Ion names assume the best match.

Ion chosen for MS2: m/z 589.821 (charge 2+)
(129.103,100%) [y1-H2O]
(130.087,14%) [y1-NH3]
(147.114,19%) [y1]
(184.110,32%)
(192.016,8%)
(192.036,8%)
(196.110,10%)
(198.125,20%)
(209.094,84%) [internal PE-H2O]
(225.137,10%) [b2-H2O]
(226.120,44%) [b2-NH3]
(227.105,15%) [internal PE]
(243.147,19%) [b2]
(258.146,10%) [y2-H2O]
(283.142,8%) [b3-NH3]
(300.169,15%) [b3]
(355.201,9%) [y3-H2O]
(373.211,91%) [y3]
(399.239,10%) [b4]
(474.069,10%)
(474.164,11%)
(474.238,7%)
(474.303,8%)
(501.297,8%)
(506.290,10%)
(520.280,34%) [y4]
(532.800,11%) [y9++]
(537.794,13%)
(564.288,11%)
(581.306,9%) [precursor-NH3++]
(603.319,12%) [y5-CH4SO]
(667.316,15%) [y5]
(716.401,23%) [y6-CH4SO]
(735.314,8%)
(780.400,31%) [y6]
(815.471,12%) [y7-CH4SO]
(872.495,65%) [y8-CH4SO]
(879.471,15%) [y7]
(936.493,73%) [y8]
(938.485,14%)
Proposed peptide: NKGVLM(+15.99)FPEK
Certainty: 99%
PTMs: oxidation on M6
Chemical formula: C53H87N13O15S
Backbone bonds with an ion: 8 of 9
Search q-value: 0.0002
Protein: Structure-specific endonuclease subunit SLX4 (SLX4, Q8IY92)
Taxon: Homo sapiens
Observed mass: 1177.627 Da
Stretches of unproven order: P8-E9

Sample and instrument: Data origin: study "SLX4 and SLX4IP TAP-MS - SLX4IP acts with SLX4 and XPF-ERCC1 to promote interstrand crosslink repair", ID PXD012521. Species sampled: Homo sapiens. Recorded for this sample: strain: HEK293T; material: cells; treatment: untreated; extract: tandem affinity purification (streptavidin and S-protein beads). Protein cleavage by trypsin. Acquisition details: instrument Q Exactive, fragmentation HCD.